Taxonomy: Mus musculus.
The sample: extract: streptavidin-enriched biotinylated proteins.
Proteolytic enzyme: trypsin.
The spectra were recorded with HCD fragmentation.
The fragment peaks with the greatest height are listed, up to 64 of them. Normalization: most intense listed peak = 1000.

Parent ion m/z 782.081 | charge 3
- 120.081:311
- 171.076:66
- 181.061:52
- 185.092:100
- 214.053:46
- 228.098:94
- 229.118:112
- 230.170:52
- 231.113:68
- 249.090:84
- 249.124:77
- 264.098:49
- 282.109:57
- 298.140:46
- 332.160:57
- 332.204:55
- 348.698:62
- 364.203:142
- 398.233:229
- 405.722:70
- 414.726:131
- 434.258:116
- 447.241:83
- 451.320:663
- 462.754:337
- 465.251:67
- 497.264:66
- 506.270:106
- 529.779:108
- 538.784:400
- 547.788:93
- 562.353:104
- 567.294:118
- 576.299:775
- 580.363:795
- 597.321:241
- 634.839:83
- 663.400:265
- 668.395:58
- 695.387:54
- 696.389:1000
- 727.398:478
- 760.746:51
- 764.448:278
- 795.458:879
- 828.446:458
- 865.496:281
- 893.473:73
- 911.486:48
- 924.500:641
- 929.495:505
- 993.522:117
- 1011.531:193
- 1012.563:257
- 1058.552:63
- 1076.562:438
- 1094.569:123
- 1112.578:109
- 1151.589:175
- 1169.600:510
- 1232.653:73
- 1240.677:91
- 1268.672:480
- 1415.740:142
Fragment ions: 120.081 [immonium F]; 229.118 [VE internal]; 231.113 [FT-H2O internal]; 249.090 [TM[+15.9949] internal]; 249.124 [FT internal]; 332.204 [y(3)-CH4SO(2+)]; 364.203 [y(3)(2+)]; 405.722 [y(4)-H2O(2+)]; 414.726 [y(4)(2+)]; 434.258 [b(1)]; 451.320 [y(1)]; 465.251 [y(5)(2+)]; 529.779 [y(6)-H2O(2+)]; 538.784 [y(6)(2+)]; 562.353 [y(2)-H2O]; 580.363 [y(2)]; 597.321 [b(2)]; 663.400 [y(3)-CH4SO]; 668.395 [a(3)]; 696.389 [b(3)]; 727.398 [y(3)]; 760.746 [p-CH4SO(3+)]; 764.448 [y(4)-CH4SO]; 795.458 [b(4)]; 828.446 [y(4)]; 865.496 [y(5)-CH4SO]; 911.486 [y(5)-H2O]; 924.500 [b(5)]; 929.495 [y(5)]; 993.522 [b(6)-H2O]; 1011.531 [b(6)]; 1012.563 [y(6)-CH4SO]; 1058.552 [y(6)-H2O]; 1076.562 [y(6)]; 1094.569 [b(7)-H2O]; 1112.578 [b(7)]; 1151.589 [b(8)-H2O]; 1169.600 [b(8)]; 1232.653 [y(8)]; 1240.677 [a(9)]; 1268.672 [b(9)]; 1415.740 [b(10)]
Proposed peptides:
* [+304.2071]-EYVVESTGVFTTM[+15.9949]EK[+304.2071]	0.99
Mods: a TMTpro tag on the N-terminus, oxidation on M13 and a TMTpro tag on K15
Chemical formula: C92[13C]14H168N18[15N]4O34S
Monoisotopic mass: 2343.2165 Da
Share of listed intensity explained: 81%
Bonds covered: 14 of 14
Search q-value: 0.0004
Measured neutral mass: 2343.221 Da
Cleavage: one end was not made by the enzyme
Stretches of unproven order: none